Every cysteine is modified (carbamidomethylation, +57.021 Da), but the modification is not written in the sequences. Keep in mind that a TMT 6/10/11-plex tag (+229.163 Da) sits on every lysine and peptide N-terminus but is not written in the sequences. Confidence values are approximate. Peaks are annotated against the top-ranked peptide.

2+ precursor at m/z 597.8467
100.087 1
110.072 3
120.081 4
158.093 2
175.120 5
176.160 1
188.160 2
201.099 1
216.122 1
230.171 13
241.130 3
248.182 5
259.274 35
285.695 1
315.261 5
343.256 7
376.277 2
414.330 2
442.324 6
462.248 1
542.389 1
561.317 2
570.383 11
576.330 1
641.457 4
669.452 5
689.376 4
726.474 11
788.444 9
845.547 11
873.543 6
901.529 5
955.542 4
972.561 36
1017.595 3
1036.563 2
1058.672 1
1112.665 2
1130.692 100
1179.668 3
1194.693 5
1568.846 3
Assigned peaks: 120.081 = immonium F | 158.093 = y(1)-NH3 | 175.120 = y(1) | 230.171 = tag ion | 315.261 = a(1) | 343.256 = b(1) | 414.330 = a(2) | 442.324 = b(2) | 462.248 = y(4)-CH4SO | 542.389 = a(3) | 561.317 = y(5)-CH4SO | 570.383 = b(3) | 641.457 = a(4) | 669.452 = b(4) | 689.376 = y(6)-CH4SO | 726.474 = b(5) | 788.444 = y(7)-CH4SO | 845.547 = a(6) | 873.543 = b(6) | 1194.693 = p
Candidates: {"LVQVGFM(ox)R": "almost certain, 99%"}
Calculated monoisotopic mass: 1193.6794 Da
Intensity explained: 35%
Bond coverage: 7 of 7
Protein match: Inositol 2-dehydrogenase/D-chiro-inositol 3-dehydrogenase (iolG, P26935)
Residues: 120-127
Organism: Bacillus subtilis

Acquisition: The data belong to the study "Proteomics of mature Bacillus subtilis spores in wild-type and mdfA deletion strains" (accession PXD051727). Species: Bacillus subtilis PY79. The sample: strain: PY79; material: mature spores; extract: high pH reversed-phase peptide fraction; fraction: 7. Proteins were subjected to digestion with trypsin. Instrument | Orbitrap Fusion.